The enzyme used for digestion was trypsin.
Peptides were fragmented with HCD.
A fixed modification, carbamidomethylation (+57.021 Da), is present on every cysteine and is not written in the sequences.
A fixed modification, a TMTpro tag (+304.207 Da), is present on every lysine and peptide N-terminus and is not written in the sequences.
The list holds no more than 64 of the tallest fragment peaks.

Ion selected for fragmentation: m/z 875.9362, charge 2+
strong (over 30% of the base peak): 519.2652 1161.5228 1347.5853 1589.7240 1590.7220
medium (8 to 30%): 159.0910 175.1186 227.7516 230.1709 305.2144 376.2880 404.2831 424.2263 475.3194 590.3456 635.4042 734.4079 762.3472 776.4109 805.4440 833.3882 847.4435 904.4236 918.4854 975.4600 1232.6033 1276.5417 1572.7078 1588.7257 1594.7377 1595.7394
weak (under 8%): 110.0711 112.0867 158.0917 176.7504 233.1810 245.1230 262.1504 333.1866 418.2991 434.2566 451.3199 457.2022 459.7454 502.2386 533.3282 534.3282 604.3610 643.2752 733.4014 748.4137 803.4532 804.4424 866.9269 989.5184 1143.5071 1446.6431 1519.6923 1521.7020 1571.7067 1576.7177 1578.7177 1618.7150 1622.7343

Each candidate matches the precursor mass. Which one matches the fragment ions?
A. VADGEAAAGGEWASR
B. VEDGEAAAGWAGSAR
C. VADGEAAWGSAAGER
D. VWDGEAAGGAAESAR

The answer is VADGEAAAGGEWASR, option A.

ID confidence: firm
Fragment ions:
imm. R-NH3 112.09
y1-NH3 158.09
imm. W 159.09
y1 175.12
y2-NH3 245.12
y2 262.15
cleaved tag 305.21
y3 333.19
a1 376.29
b1 404.28
b2 475.32
y4-NH3 502.24
y4 519.27
b3 590.35
a5 748.41
y7 762.35
b5 776.41
y8 833.39
b6 847.44
p-H2O++ 866.93
y9 904.42
b7 918.49
y10 975.46
b8 989.52
y12-H2O 1143.51
y12 1161.52
b11 1232.60
y13 1276.54
y14 1347.59